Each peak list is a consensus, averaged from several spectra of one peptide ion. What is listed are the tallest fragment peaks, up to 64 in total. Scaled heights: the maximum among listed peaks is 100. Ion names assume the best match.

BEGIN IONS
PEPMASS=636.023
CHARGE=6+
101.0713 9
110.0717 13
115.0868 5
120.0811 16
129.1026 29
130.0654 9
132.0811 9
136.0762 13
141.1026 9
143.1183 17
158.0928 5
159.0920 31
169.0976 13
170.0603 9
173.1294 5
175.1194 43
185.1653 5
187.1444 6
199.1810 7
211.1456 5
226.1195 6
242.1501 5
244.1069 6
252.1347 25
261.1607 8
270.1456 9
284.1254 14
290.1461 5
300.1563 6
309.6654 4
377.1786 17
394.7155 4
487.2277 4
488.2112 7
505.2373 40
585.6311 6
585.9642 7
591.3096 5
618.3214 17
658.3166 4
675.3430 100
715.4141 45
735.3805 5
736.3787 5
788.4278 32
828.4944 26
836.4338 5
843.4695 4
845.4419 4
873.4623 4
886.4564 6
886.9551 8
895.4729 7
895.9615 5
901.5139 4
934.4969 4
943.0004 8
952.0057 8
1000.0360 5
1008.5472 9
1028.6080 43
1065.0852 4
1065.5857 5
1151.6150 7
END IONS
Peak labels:
- 175.1194: y1
- 290.1461: y2
- 377.1786: y3
- 505.2373: y4
- 618.3214: y5
- 309.6654: y5 2+
- 675.3430: y6
- 788.4278: y7
- 394.7155: y7 2+
- 901.5139: y8
- 244.1069: b2
- 952.0057: b17 2+
- 1008.5472: b18 2+
- 1065.0852: b19 2+
- 843.4695: b23 3+
- 158.0928: y1-NH3
- 487.2277: y4-H2O
- 488.2112: y4-NH3
- 658.3166: y6-NH3
- 886.4564: b16-H2O 2+
- 886.9551: b16-NH3 2+
- 943.0004: b17-H2O 2+
- 1000.0360: b18-NH3 2+
- 141.1026: internal PA-CO
- 169.0976: internal PA
- 211.1456: internal IP
- 242.1501: internal IQ
- 252.1347: internal PAT-H2O
- 270.1456: internal PAT
- 101.0713: Q immonium
- 110.0717: H immonium
- 120.0811: F immonium
- 159.0920: W immonium
- 1065.5857: b19 2+ isotope
Putative peptide: WGASDVHFVRPVHTVTLLLGDKVIPATILGIQSDR
How sure: 0.90
Modified residues: none
Calculated monoisotopic mass: 3810.0945 Da
Matched intensity: 60%
Cleavages seen: 13 of 34
Protein's organism: Escherichia coli
Residues whose order the peaks leave open: W1-G2, A3-L17, G20-V23, I24-T27

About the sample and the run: Biological source: Escherichia coli. Which fragmentation method? HCD.